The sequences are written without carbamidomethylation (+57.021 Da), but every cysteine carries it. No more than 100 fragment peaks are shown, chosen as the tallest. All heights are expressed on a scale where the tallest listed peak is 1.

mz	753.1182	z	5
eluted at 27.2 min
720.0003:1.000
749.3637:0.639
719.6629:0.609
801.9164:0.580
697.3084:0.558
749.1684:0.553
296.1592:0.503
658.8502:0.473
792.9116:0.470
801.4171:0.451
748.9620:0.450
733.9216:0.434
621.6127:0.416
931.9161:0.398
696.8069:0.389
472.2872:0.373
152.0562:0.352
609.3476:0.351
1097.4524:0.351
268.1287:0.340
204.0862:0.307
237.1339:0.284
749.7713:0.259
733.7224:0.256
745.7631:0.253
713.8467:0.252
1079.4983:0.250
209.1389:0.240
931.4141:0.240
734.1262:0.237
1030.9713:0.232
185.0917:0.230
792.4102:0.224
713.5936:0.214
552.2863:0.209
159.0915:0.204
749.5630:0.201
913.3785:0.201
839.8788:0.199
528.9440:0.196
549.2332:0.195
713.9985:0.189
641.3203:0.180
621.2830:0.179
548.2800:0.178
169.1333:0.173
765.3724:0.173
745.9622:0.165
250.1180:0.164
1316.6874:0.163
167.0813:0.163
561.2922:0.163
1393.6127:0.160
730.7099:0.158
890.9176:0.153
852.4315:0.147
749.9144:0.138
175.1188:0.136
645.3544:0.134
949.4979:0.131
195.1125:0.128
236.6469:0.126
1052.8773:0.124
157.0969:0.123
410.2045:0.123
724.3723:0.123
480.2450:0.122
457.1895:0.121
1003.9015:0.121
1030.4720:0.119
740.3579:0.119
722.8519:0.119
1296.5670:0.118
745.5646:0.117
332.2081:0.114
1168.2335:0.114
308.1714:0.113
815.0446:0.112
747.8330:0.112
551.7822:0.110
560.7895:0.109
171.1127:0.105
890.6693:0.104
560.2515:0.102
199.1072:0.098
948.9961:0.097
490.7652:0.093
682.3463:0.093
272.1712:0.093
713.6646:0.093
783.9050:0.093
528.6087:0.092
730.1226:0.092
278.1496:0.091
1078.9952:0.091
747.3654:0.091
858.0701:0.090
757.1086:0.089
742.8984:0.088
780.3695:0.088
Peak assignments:
- y1 +R, 175.1188
- y4 +PIS, 472.2872
- y4^2+, 236.6469
- y5 +H, 609.3476
- y6 +D, 724.3723
- y7 +Q, 852.4315
- y8^2+ +K, 490.7652
- y9^2+ +D, 548.2800
- y10^2+ +W, 641.3203
- y11^2+ +Y, 722.8519
- b2 +IG, 171.1127
- b3 +H, 308.1714
- b18^2+, 1052.8773
- y11-18^2+, 713.8467
- b18-98^2+, 1003.9015
- imm(W), 159.0915
Suggested sequence: IGHHS(ph)TS(ph)DDSSAYRSVDEVNYWDKQDHPISR, 0.10; alternatively IGHHS(ph)TSDDS(ph)SAYRSVDEVNYWDKQDHPISR, 0.10; alternatively IGHHS(ph)TSDDSSAYRS(ph)VDEVNYWDKQDHPISR, 0.10; alternatively IGHHS(ph)TSDDSS(ph)AYRSVDEVNYWDKQDHPISR, 0.05

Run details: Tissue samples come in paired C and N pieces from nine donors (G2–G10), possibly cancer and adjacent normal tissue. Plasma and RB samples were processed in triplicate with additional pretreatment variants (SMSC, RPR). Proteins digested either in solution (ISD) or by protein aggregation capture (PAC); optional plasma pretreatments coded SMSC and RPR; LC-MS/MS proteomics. Proteins were proteolysed with trypsin. These are HCD spectra.